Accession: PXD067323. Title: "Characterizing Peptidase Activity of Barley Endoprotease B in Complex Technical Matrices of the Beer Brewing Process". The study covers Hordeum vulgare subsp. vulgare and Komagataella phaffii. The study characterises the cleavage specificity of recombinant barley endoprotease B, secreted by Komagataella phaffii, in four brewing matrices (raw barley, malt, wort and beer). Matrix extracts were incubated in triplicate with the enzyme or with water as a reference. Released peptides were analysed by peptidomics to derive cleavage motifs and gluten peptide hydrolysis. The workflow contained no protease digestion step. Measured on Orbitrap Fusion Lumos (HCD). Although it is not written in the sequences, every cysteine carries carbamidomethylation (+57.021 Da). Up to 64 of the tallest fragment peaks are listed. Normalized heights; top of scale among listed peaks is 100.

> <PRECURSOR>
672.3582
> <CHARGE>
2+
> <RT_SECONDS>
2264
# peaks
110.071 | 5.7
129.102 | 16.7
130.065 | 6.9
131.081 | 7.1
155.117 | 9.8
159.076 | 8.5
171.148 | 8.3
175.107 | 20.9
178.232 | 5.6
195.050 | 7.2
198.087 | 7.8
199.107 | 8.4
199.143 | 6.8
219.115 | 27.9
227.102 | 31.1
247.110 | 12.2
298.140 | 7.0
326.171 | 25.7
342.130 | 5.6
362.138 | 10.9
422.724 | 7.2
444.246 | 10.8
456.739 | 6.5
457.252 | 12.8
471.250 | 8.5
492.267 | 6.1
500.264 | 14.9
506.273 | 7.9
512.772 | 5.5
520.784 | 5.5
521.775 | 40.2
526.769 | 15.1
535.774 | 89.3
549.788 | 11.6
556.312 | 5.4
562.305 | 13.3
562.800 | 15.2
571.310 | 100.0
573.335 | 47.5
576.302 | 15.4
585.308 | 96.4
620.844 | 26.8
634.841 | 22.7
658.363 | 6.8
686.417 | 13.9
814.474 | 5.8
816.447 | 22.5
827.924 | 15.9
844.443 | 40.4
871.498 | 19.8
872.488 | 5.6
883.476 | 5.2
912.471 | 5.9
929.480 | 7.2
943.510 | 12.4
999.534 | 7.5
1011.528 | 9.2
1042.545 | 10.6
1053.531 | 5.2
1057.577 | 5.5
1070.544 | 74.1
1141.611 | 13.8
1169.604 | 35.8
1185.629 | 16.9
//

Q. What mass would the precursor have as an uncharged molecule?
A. Applying (m/z − 1.00728) × 2 yields 1342.702 Da.

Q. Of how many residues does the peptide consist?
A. The peptide has 13 residues.

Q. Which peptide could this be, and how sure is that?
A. ASGAKRSWPEVVG, near certain

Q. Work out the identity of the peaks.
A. y2+ (175.107) | y5+ (500.264) | y8+ (929.480) | y9+ (1057.577) | y11+ (1185.629) | b2+ (159.076) | b7+ (658.363) | b8+ (844.443) | b8++ (422.724) | b9++ (471.250) | b10+ (1070.544) | b10++ (535.774) | b11+ (1169.604) | b11++ (585.308) | b12++ (634.841) | y8-NH3++ (456.739) | y9-NH3++ (520.784) | b3-H2O+ (198.087) | b10-H2O++ (526.769) | b11-H2O++ (576.302) | a2+ (131.081) | a8+ (816.447) | a10+ (1042.545) | a11+ (1141.611) | VV-CO internal (171.148) | PE-CO internal (199.107) | VV internal (199.143) | PE internal (227.102) | PEV internal (326.171)

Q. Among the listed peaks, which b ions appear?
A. b2, b7, b8, b9, b10, b11 and b12.

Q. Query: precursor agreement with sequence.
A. theoretical_mz=672.3570; error=+1.9 ppm.